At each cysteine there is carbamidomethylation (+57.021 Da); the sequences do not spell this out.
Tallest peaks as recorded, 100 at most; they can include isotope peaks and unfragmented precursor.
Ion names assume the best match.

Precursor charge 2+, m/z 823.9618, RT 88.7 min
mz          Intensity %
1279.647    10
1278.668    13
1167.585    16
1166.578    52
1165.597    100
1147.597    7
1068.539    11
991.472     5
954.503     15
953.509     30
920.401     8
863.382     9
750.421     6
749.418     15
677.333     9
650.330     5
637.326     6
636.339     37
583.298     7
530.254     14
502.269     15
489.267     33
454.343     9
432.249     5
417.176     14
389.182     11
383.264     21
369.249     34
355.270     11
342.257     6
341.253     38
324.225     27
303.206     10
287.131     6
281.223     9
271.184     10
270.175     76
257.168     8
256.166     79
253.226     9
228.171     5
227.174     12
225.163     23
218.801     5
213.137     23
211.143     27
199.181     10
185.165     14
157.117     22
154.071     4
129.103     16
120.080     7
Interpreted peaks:
303.206	y_3
432.249	y_4
489.267	y_5
636.339	y_6
749.418	y_7
953.509	y_9
1068.539	y_10
1165.597	y_11
583.298	y_11^2
1278.668	y_12
256.166	b_3
369.249	b_4
1147.597	y_11-H2O
129.103	a_2
228.171	a_3
341.253	a_4
199.181	int. IL-CO
211.143	int. LP
227.174	int. IL
383.264	int. GVIL
417.176	int. PDGF
677.333	int. PDGFLF
120.080	imm F
257.168	b_3 13C
342.257	a_4 13C
750.421	y_7 13C
Proposed peptides:
#1 VGVILPDGFLFGEGVK 99%
Formula: C79H123N17O21 | Monoisotopic mass: 1645.9079 Da | Precursor mass error: +0.7 ppm | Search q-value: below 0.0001 | Protein: site-specific DNA-methyltransferase (adenine-specific) (hsdM, A0A0H2ZNQ8) | Location: 318-333 | Organism: Streptococcus pneumoniae | Observed mass: 1645.909 Da

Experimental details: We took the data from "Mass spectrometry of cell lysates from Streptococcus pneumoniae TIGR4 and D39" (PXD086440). The study covers Streptococcus pneumoniae TIGR4 and Streptococcus pneumoniae D39. Sample conditions: strain: D39; genotype: wild type; material: cell lysate; extract: size-exclusion fractions 4-5, >10 kDa, SDS-PAGE band. Protease used: trypsin. The instrument used was Q Exactive HF.